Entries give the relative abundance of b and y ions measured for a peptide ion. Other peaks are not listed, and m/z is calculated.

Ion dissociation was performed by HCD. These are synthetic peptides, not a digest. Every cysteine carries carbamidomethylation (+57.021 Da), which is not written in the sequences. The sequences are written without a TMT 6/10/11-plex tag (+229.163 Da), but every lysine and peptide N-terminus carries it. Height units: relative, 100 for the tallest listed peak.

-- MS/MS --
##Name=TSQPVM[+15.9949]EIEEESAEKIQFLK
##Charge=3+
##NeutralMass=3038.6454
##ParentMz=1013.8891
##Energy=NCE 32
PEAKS
331.218 27 [b1],
376.276 54 [y1],
418.250 19 [b2],
489.360 27 [y2],
546.308 100 [b3],
617.918 35 [y6^2],
636.428 31 [y3],
643.361 4 [b4],
682.439 19 [y7^2],
717.958 8 [y8^2],
742.430 23 [b5],
761.474 27 [y9^2],
764.487 35 [y4],
825.995 19 [y10^2],
877.571 19 [y5],
889.465 4 [b6],
890.516 23 [y11^2],
955.038 15 [y12^2],
1011.580 15 [y13^2],
1018.508 12 [b7],
1076.101 8 [y14^2],
1082.048 15 [b15^2],
1131.592 4 [b8],
1138.590 8 [b16^2],
1202.620 4 [b17^2],
1247.679 19 [y17^2],
1332.696 8 [b19^2],
1363.871 4 [y7]

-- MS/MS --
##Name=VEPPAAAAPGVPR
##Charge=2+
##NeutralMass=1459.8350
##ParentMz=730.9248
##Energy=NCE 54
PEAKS
175.119 91 [y1],
272.172 54 [y2],
329.239 88 [b1],
371.240 3 [y3],
428.262 4 [y4],
458.281 100 [b2],
525.314 18 [y5],
555.334 57 [b3],
596.352 4 [y6],
652.387 3 [b4],
667.389 3 [y7],
723.424 28 [b5],
738.426 5 [y8],
794.461 7 [b6],
809.463 4 [y9],
865.498 1 [b7],
906.516 3 [y10],
1003.568 3 [y11]

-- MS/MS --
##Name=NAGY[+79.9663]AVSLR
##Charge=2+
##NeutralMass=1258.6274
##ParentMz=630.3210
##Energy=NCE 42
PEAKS
175.119 100 [y1],
288.203 22 [y2],
344.213 43 [b1],
375.235 25 [y3],
415.250 18 [b2],
472.272 29 [b3],
474.303 6 [y4],
545.341 9 [y5],
715.301 39 [b4],
786.339 44 [b5],
788.370 3 [y6],
845.392 9 [y7],
885.407 14 [b6],
916.429 13 [y8],
972.439 4 [b7]

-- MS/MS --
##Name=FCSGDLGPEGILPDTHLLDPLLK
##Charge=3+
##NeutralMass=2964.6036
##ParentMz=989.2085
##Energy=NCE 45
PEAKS
350.252 1 [y4^2],
376.276 39 [y1],
377.239 14 [b1],
489.360 26 [y2],
537.269 14 [b2],
602.444 8 [y3],
624.301 7 [b3],
681.323 7 [b4],
699.497 76 [y4],
796.350 100 [b5],
814.524 6 [y5],
909.434 30 [b6],
927.608 5 [y6],
966.455 57 [b7],
1040.692 3 [y7],
1063.508 2 [b8],
1192.551 11 [b9],
1249.572 25 [b10],
1362.656 7 [b11],
1475.740 3 [b12]